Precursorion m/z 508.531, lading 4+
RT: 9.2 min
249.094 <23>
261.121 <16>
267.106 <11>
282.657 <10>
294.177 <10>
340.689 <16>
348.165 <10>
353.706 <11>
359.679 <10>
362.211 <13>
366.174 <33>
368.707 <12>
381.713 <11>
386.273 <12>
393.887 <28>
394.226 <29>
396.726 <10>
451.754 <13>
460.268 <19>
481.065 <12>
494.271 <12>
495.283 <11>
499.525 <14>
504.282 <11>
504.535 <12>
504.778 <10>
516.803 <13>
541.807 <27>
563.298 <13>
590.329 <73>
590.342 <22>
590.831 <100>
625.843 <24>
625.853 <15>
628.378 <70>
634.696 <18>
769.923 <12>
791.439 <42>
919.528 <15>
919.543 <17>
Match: EHVKSVTAPYKYPRKVE
Certainty: firm, 99%
Competing matches: none
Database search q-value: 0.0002 | Species: Mus musculus | Neutral mass: 2030.095 Da | Stretches of unproven order: S5-V6, P13-E17
What each peak is: 249.094 = b2-H2O, 261.121 = int. PY, 267.106 = b2, 340.689 = b6²⁺, 348.165 = b3-H2O, 366.174 = b3, 393.887 = y9³⁺, 451.754 = y7-NH3²⁺, 460.268 = y7²⁺, 494.271 = b4, 504.282 = precursor-NH3⁴⁺, 504.535 = precursor-NH3⁴⁺+i, 541.807 = y8²⁺, 563.298 = b5-H2O, 590.329 = y9²⁺, 590.831 = y9²⁺+i, 625.853 = y10²⁺, 628.378 = y5, 634.696 = y16³⁺, 791.439 = y6, 919.543 = y7

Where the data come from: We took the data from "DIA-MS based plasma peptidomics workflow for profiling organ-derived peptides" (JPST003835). The material is from Mus musculus. Experimental condition: material: kidney; extract: endogenous peptide extract. Digestion: none; peptides measured without protease treatment. The data come from timsTOF HT.